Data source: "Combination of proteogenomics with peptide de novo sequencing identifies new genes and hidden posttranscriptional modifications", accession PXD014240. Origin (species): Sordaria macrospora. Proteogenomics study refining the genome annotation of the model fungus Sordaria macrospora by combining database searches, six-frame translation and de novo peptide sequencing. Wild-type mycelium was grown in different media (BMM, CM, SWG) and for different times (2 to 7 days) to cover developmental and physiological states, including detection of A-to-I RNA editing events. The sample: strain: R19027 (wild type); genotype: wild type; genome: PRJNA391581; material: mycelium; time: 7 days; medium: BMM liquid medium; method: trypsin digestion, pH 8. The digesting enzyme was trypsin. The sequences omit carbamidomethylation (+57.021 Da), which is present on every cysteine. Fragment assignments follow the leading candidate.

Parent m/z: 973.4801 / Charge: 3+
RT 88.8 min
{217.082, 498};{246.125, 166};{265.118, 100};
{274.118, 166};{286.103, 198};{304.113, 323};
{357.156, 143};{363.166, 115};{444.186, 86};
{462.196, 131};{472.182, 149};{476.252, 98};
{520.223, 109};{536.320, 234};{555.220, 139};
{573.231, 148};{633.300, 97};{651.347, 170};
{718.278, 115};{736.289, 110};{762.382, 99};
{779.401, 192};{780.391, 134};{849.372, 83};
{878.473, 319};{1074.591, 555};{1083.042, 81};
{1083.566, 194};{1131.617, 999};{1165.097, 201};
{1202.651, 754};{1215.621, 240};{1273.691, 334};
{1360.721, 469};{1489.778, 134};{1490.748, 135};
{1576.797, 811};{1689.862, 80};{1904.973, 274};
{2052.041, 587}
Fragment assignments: 536.320 (y4), 651.347 (y5), 779.401 (y6), 878.473 (y7), 1074.591 (y9), 1131.617 (y10), 1202.651 (y11), 1273.691 (y12), 1360.721 (y13), 1489.778 (y14), 1576.797 (y15), 1904.973 (y18), 2052.041 (y19), 217.082 (b2), 304.113 (b3), 762.382 (y6-NH3), 780.391 (y15-NH3++), 286.103 (b3-H2O), 472.182 (b4-H2O), 573.231 (b5-H2O), 736.289 (b6-H2O), 849.372 (b7-H2O), 246.125 (int. SW-CO), 265.118 (int. TY), 274.118 (int. SW), 363.166 (int. FTN), 476.252 (int. IFTN)
Top candidate: SESWTYIFTNISESAAGPVVQDFNKK
ID confidence: 99%
Mods: none; Molecular formula: C132H196N32O43; Calculated mass: 2917.4134 Da; Error: +1.7 ppm; Bonds covered: 15 of 25; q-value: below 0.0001; Neutral mass: 2917.418 Da